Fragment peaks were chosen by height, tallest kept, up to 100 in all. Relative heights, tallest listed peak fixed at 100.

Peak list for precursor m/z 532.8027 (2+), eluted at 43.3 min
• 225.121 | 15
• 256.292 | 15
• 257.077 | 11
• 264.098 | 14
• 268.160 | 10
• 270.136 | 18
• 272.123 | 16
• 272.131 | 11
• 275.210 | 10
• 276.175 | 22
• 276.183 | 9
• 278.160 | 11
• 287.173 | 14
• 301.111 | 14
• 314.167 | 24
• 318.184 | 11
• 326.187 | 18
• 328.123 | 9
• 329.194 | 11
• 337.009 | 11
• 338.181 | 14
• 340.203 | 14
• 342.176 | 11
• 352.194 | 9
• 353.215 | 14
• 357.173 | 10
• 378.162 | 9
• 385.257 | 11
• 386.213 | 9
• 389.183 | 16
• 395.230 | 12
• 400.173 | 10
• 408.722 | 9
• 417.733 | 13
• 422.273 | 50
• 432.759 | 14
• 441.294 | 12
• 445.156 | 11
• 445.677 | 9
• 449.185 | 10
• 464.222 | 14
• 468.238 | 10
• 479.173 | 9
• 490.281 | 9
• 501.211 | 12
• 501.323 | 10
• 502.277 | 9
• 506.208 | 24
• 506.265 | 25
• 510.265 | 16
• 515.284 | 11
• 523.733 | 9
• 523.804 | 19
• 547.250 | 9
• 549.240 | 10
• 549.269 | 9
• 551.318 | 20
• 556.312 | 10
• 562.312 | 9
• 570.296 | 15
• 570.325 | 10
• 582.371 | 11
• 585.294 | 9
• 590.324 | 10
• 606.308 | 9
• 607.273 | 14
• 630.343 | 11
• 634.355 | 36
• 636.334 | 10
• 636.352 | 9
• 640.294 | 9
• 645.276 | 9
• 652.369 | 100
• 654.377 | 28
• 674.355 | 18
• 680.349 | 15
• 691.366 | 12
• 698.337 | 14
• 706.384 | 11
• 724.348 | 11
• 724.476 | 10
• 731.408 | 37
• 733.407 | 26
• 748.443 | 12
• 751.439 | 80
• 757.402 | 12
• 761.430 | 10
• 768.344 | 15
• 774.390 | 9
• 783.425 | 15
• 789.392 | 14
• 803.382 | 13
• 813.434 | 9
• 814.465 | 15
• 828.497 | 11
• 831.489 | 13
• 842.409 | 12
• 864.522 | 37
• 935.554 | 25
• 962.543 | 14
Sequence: EALVTEFKK (0.99)
Mods: none
Elemental formula: C49H81N11O15
Calculated mass: 1063.5914 Da
Error: -0.5 ppm
Share of listed intensity explained: 28%
Species: Schizosaccharomyces pombe
Measured neutral mass: 1063.591 Da
Matched peaks: {"y2": 275.210, "y3": 422.273, "y4": 551.318, "y5": 652.369, "y6": 751.439, "y7": 864.522, "y7 2+": 432.759, "y8": 935.554, "b3": 314.167, "y5-H2O": 634.355, "b4-H2O": 395.230, "p-H2O 2+": 523.804}

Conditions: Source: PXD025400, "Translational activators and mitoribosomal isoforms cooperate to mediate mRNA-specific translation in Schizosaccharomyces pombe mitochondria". Source organism: Schizosaccharomyces pombe 927. The sample: material: mitochondria; extract: anti-cMyc immunoprecipitate. Protease for the digest: trypsin. The spectra were recorded on timsTOF Pro.